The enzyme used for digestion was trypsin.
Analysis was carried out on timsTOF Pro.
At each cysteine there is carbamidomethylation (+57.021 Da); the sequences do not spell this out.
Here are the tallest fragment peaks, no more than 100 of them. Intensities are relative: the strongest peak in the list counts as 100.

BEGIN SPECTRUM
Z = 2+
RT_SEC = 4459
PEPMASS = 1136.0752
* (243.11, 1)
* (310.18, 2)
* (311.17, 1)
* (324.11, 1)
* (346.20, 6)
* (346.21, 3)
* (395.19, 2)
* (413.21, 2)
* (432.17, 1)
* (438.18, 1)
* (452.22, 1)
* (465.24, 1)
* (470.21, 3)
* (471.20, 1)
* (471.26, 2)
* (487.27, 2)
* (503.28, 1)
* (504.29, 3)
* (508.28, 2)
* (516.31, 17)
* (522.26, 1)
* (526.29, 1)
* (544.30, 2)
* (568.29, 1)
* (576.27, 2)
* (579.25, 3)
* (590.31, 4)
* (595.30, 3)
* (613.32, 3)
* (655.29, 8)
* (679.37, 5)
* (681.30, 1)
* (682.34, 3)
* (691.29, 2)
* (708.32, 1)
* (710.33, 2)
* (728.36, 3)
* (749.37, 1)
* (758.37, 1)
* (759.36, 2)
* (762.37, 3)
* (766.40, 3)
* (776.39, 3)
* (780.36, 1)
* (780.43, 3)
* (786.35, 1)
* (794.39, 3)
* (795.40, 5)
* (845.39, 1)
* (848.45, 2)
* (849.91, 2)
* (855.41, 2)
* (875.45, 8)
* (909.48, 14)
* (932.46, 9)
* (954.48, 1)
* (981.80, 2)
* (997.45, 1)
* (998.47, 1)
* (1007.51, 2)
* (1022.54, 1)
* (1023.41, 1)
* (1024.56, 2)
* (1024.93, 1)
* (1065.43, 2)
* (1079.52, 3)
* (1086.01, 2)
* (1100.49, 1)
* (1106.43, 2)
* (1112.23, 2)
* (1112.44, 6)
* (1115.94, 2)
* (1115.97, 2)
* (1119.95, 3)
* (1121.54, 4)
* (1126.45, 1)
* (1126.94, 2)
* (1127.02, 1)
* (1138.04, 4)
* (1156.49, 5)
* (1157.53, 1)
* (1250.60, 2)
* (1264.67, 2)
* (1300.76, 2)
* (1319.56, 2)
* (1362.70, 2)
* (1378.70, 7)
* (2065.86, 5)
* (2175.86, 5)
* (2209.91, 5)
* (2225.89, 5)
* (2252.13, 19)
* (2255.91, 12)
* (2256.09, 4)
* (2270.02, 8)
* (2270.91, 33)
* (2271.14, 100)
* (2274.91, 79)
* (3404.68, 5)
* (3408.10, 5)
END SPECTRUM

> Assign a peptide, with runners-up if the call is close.
ISELTSYVNNQIETYGIAQK
Est. probability: 99%

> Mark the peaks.
346.20 -> y3, 516.31 -> y5, 679.37 -> y6, 780.43 -> y7, 909.48 -> y8, 1022.54 -> y9, 1264.67 -> y11, 1378.70 -> y12, 1079.52 -> y19^2+, 544.30 -> b5, 794.39 -> b7, 1007.51 -> b9, 1121.54 -> b10, 1362.70 -> b12, 526.29 -> b5-H2O, 613.32 -> b6-H2O, 776.39 -> b7-H2O, 875.45 -> b8-H2O, 766.40 -> a7, 2271.14 -> precursor

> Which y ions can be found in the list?
y3, y5, y6, y7, y8, y9, y11, y12 and y19.

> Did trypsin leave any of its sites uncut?
Missed sites: 0.

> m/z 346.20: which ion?
The peak at m/z 346.20 is y3: the last 3 residues (AQK), charge 1+.

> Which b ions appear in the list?
b5, b7, b9, b10 and b12.